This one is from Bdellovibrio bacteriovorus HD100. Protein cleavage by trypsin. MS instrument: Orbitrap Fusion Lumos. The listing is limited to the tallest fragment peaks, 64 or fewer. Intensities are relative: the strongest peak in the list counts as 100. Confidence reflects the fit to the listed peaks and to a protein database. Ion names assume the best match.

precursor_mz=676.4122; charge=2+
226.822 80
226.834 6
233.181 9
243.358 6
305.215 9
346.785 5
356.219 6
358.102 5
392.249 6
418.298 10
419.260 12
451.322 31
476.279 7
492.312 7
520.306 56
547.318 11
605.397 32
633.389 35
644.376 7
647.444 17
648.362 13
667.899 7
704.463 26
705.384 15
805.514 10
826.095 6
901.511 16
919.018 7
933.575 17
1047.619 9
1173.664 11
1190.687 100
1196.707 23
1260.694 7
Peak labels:
451.32 → y1
647.44 → y3
704.46 → y4
805.51 → y5
933.58 → y7
419.26 → b1
476.28 → b2
547.32 → b3
648.36 → b4
705.38 → b5
901.51 → b7
667.90 → precursor-NH3(2+)
305.22 → whole tag
Interpretation: [TMTpro]-NGATGPVK[TMTpro]
Assignment confidence: very strong
Error: -1.3 ppm; Species: Bdellovibrio bacteriovorus; Neutral mass: 1350.810 Da; Order not fixed by the main ion series: P6-V7